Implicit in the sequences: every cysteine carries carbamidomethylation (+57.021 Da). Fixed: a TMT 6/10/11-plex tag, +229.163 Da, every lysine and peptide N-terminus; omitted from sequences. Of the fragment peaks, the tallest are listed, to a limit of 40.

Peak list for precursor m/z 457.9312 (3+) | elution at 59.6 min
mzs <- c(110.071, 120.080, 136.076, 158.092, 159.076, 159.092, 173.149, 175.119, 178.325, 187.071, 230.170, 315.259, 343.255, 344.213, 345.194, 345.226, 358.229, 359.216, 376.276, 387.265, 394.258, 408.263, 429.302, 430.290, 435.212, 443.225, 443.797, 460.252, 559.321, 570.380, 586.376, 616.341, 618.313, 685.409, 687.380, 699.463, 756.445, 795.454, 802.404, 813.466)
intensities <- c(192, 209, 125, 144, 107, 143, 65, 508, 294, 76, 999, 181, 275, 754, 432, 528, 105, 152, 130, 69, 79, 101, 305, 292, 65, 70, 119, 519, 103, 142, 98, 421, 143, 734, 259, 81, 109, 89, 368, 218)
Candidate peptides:
  NLIDAGVDGLR | firm, 99%
Error: -0.2 ppm
Backbone bonds with an ion: 8 of 10
Protein: Inosine-5'-monophosphate dehydrogenase 1 (IMPDH1, P20839)
Neutral mass: 1370.772 Da
Peaks accounted for: y1 +R at 175.12; y3 +GL at 345.23; y4 +D at 460.25; y5 +V at 559.32; y6 +G at 616.34; y7 +A at 687.38; y8 +D at 802.40; b1 +N at 344.21; b3 +LI at 570.38; b4 +D at 685.41; b5 +A at 756.45; b6 +G at 813.47; y1-17 at 158.09; y4-17 at 443.23; b6-18 at 795.45; a2 at 429.30; int DA-28 at 159.08; int DA at 187.07; intact tag at 230.17

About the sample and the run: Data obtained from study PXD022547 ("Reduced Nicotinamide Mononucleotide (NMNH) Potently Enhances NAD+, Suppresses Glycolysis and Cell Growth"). The sample is from Homo sapiens. The sample: material: cultured cells. The sample was digested using trypsin. Spectra were acquired by HCD fragmentation; the instrument was Orbitrap Fusion Lumos.